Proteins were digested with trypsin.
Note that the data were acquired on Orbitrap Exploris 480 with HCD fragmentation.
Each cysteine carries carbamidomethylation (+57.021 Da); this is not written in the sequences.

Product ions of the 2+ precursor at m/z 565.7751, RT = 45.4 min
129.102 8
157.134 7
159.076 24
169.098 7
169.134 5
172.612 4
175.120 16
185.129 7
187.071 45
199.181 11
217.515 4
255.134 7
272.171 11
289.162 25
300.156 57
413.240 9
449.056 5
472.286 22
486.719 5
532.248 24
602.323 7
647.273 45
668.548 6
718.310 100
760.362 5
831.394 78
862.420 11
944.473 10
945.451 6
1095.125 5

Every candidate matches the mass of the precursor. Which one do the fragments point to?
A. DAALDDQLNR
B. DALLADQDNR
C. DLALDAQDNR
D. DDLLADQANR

DALLADQDNR, choice B.

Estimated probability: 0.99
Annotated peaks: 175.120 -> y1 +R, 289.162 -> y2 +N, 532.248 -> y4 +QD, 647.273 -> y5 +D, 718.310 -> y6 +A, 831.394 -> y7 +L, 944.473 -> y8 +L, 187.071 -> b2 +DA, 300.156 -> b3 +L, 413.240 -> b4 +L, 159.076 -> a2, 157.134 -> int(AL-CO), 185.129 -> int(AL)